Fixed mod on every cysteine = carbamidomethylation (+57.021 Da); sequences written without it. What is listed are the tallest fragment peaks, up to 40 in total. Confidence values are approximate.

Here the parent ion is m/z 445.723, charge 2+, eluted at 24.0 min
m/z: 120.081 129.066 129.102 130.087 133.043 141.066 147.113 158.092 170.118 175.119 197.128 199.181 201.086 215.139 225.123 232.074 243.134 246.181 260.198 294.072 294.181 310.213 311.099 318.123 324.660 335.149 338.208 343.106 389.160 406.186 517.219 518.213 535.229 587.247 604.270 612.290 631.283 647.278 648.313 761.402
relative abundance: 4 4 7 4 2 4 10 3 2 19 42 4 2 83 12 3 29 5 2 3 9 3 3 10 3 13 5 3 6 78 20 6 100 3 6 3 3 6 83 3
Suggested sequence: ELLEACR - very high, 99%
Chemical formula: C36H63N11O13S; Theoretical neutral mass: 889.4328 Da; Cleavages seen: 6 of 6; Stretches of unproven order: none
Assigned peaks:
* 175.119 = y1
* 335.149 = y2
* 406.186 = y3
* 535.229 = y4
* 648.313 = y5
* 324.660 = y5++
* 761.402 = y6
* 243.134 = b2
* 158.092 = y1-NH3
* 318.123 = y2-NH3
* 389.160 = y3-NH3
* 517.219 = y4-H2O
* 631.283 = y5-NH3
* 225.123 = b2-H2O
* 338.208 = b3-H2O
* 215.139 = a2
* 201.086 = EA internal
* 232.074 = AC internal
* 133.043 = imm. C(cam)

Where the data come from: Sample conditions: run type: standard. The technique used to fragment the peptides was HCD. Material: synthetic peptides.